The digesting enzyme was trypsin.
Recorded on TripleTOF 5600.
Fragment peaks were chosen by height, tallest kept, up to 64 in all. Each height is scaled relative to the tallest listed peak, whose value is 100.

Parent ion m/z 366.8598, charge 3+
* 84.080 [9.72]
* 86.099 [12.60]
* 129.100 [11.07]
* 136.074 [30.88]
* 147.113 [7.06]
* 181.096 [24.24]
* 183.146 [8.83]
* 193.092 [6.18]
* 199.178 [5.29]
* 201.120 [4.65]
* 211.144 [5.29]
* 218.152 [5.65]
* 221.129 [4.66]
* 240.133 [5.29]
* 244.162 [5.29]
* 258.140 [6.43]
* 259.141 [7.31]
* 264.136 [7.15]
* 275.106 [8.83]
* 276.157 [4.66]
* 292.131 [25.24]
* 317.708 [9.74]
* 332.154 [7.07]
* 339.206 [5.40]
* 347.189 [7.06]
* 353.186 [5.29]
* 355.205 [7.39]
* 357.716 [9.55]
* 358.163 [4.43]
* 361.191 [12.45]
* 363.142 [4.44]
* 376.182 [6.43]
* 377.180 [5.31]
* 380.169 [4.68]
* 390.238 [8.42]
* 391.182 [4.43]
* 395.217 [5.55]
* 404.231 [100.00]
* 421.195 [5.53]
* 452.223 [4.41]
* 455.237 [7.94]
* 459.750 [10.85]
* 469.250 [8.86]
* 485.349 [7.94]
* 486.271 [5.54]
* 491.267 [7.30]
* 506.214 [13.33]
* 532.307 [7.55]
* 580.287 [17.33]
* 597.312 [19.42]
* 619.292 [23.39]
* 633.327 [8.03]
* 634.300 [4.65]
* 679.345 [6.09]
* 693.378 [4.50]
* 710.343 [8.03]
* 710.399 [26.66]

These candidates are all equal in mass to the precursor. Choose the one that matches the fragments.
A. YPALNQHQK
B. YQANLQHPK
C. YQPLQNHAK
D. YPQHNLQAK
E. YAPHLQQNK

C fits best. How many b and y ions does each candidate match? 2 for A, 4 for B, 8 for C, 4 for D and 3 for E.

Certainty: 0.99
Identified fragments: immonium K-NH3 (84.080) | immonium L/I (86.099) | immonium Y (136.074) | y1 (147.113) | y2-NH3 (201.120) | PL internal (211.144) | y2 (218.152) | a2 (264.136) | b2-NH3 (275.106) | b2 (292.131) | QPL internal (339.206) | y6-NH3(2+) (347.189) | y3 (355.205) | precursor-NH3(3+) (361.191) | QNH internal (380.169) | y7(2+) (404.231) | y4-NH3 (452.223) | y8-NH3(2+) (459.750) | y4 (469.250) | y5-NH3 (580.287) | y5 (597.312) | y6-NH3 (693.378) | y6 (710.399)